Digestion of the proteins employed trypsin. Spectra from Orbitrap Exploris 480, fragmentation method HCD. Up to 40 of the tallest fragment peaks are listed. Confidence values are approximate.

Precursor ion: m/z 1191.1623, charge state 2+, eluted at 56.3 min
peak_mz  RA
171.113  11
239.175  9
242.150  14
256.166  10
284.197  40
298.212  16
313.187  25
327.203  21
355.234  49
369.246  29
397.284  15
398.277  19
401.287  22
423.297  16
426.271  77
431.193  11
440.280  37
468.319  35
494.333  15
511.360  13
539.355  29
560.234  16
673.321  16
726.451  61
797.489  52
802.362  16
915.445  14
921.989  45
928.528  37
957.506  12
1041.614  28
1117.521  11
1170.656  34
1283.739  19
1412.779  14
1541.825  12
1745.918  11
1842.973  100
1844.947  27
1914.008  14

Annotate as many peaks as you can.
b2: 171.113
internal-LAA: 256.166
b3: 284.197
internal-AIL: 298.212
b4: 397.284
y3: 401.287
internal-PGFE: 431.193
b5: 468.319
a6: 511.360
b6: 539.355
internal-PGFEE: 560.234
internal-PGFEEI: 673.321
y6: 726.451
y7: 797.489
y16(2+): 921.989
y8: 928.528
y17(2+): 957.506
y9: 1041.614
y10: 1170.656
y11: 1283.739
y12: 1412.779
y13: 1541.825
y15: 1745.918
y16: 1842.973
y17: 1914.008

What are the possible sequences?
VAILAAPGFEEIELMAPLDILR
ID confidence: very strong
Alternative assignments: none close